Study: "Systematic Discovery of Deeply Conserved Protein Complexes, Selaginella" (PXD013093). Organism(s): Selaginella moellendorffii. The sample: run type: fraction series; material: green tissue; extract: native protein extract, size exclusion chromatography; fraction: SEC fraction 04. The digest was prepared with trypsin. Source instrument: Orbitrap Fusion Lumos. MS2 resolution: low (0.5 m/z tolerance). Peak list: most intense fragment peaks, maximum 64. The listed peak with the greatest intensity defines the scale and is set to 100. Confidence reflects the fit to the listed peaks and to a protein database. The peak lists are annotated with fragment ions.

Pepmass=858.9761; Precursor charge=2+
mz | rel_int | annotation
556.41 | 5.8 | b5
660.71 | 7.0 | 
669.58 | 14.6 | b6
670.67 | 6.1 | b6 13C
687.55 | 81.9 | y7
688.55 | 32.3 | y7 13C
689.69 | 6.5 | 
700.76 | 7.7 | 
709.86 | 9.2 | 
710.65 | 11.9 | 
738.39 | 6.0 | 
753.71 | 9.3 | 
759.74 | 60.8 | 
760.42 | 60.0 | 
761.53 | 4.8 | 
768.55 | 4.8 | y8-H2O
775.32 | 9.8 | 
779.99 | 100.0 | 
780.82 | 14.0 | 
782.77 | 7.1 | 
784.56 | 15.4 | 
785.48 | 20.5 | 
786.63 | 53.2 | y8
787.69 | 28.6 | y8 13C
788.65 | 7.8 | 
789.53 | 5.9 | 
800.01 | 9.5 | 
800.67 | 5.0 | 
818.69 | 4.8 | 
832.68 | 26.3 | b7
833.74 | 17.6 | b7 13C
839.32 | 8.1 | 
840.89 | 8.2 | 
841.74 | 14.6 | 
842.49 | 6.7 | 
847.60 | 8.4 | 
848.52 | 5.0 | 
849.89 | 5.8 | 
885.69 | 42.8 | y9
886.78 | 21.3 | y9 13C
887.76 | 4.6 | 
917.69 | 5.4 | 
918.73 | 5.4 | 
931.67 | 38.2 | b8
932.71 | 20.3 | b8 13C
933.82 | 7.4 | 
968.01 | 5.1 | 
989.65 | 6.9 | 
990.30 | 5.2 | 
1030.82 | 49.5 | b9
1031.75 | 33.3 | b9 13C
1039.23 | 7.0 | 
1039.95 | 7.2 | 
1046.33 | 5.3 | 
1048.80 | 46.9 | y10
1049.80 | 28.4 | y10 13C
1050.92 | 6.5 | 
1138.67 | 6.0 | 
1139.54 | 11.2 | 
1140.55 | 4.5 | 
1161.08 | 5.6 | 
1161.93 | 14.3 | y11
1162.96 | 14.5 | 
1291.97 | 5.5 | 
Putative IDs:
  LELAELYVVPESGAVK	good
PTMs: none
Mass error: +1.8 ppm
Matched intensity: 51%
Cleavages seen: 5 of 15
Protein: Proteasome subunit alpha type (SELMODRAFT_178123, D8QW83)
Residues whose order the peaks leave open: L1-E5, P10-K16